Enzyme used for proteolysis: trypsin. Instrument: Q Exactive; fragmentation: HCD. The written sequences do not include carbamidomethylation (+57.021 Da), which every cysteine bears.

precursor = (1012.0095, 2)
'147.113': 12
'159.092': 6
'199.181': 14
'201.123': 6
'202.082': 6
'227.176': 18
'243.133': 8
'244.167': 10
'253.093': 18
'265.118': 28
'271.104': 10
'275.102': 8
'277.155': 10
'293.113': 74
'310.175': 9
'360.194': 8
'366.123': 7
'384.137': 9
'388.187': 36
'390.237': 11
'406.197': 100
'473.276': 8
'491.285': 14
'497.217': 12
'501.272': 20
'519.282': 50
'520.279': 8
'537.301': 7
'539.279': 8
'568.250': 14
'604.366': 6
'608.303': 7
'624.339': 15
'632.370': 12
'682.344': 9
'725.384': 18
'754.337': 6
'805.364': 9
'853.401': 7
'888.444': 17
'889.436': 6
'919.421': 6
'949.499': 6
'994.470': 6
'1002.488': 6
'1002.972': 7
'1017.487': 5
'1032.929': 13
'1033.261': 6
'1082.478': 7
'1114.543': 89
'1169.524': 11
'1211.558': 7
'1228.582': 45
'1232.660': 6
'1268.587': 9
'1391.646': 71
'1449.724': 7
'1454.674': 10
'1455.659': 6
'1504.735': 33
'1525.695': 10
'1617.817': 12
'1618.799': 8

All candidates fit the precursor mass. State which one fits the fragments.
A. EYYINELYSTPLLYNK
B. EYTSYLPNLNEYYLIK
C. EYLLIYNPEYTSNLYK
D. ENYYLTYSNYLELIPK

C, that is, EYLLIYNPEYTSNLYK. How many b and y ions does each candidate match? 3 for A, 2 for B, 16 for C and 2 for D.

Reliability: confident, 99%
Marked peaks: y1 (147.113); int(LL-CO) (199.181); int(SN) (202.082); int(LL) (227.176); a2 (265.118); b2-H2O (275.102); int(YL) (277.155); b2 (293.113); y2 (310.175); b3-H2O (388.187); int(YLL) (390.237); b3 (406.197); a4 (491.285); b4-H2O (501.272); b4 (519.282); y4-NH3 (520.279); y4 (537.301); y5 (624.339); b5 (632.370); y6 (725.384); y7 (888.444); y8 (1017.487); y9 (1114.543); y10-NH3 (1211.558); y10 (1228.582); y11 (1391.646); y12 (1504.735); y13 (1617.817)